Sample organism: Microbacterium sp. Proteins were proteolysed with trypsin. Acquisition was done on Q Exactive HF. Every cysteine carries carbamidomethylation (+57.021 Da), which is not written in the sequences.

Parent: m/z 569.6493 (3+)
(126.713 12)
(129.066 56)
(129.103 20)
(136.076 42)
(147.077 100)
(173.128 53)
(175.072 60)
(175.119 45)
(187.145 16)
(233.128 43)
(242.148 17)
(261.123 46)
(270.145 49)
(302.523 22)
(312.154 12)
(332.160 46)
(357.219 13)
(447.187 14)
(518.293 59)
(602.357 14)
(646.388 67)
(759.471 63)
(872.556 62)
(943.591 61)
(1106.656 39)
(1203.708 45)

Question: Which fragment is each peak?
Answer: y1 at 175.119, y4 at 518.293, y5 at 646.388, y6 at 759.471, y7 at 872.556, y8 at 943.591, y9 at 1106.656, y10 at 1203.708, y10^2+ at 602.357, b2 at 175.072, b3-H2O at 270.145, a2 at 147.077, int PY-CO at 233.128, int PY at 261.123, int PYA at 332.160, int DPYA at 447.187, Y immonium at 136.076

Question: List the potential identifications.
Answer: SSITDPYALLKELTR
How sure: confident
Competing matches: -

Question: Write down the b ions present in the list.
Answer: b2.

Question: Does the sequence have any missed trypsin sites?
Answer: 1: after K11.

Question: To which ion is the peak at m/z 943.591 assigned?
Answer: m/z 943.591 is due to y8, that is, the last 8 residues (ALLKELTR), charge 1+.

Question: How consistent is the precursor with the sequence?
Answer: The error is +0.6 ppm, given a calculated m/z of 569.6490.